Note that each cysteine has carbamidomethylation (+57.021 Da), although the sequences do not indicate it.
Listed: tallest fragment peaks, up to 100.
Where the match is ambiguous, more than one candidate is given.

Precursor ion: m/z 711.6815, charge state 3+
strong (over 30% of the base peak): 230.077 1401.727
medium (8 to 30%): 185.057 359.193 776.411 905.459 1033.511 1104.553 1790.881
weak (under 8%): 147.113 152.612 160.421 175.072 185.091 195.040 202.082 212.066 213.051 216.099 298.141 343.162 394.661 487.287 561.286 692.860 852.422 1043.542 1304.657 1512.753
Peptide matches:
* DNLSSSQPSIAQETTSKPDK (near certain, 99%)
Mods: none; Calculated mass: 2132.0233 Da; Precursor mass error: -0.3 ppm; Explained intensity: 92%; Protein: Dystrotelin-like (LOC113505618, A0A7E5WTP9); Position in protein: 437-456; Species: Trichoplusia ni; Residues the ladder does not order: D1-N2, S5-Q7, S9-I10, T14-S16, P18-D19
Marked peaks:
y1: 147.11
int SS: 175.07
int PS: 185.09
a2: 202.08
b2-H2O: 212.07
b2-NH3: 213.05
int SQ: 216.10
b2: 230.08
b3: 343.16
y3: 359.19
y4: 487.29
y13-NH3 2+: 692.86
y7: 776.41
y16 2+: 852.42
y8: 905.46
y9: 1033.51
y10: 1104.55
y12: 1304.66
y13: 1401.73
y14-NH3: 1512.75
y17: 1790.88

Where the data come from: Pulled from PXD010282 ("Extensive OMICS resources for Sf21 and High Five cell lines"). Organisms in this study: Spodoptera frugiperda and Trichoplusia ni. Experimental condition: strain: High Five; material: cells; extract: tryptic peptides, high pH reversed-phase prefractionated; method: MaxQuant Andromeda peak list, HCD FTMS. The sample was digested using trypsin. Note that fragments of known charge are reported as if singly charged.